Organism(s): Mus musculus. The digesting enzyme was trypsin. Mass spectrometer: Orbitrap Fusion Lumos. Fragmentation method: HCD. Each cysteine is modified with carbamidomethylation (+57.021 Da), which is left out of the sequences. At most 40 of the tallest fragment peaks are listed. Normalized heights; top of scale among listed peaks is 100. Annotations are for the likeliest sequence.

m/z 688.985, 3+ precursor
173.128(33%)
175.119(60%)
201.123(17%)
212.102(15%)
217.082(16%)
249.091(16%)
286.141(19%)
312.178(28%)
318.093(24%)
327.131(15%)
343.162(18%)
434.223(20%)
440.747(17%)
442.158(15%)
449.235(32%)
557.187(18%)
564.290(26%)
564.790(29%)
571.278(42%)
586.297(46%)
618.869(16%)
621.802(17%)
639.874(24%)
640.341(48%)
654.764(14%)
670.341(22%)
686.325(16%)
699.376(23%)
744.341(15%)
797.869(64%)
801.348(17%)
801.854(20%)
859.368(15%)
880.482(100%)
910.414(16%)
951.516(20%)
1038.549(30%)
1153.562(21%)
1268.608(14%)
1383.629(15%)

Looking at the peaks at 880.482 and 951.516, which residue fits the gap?
The peaks are 71.034 apart, matching alanine (A) with residue mass 71.037.

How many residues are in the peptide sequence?
The peptide is 19 residues long.

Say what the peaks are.
y1 at 175.119 | y3 at 434.223 | y4 at 571.278 | y5 at 670.341 | y7 at 880.482 | y7^2 at 440.747 | y8 at 951.516 | y9 at 1038.549 | y10 at 1153.562 | y11 at 1268.608 | y12 at 1383.629 | y14^2 at 797.869 | b3 at 286.141 | b4 at 343.162 | int PN at 212.102 | int DDS at 318.093 | int PND at 327.131 | int PNDD at 442.158 | int PNDDD at 557.187

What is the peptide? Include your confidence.
GDIGQPNDDDSAPLVHCVR
Match confidence: high, 99%
Could also be: none

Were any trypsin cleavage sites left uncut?
Missed sites: 0.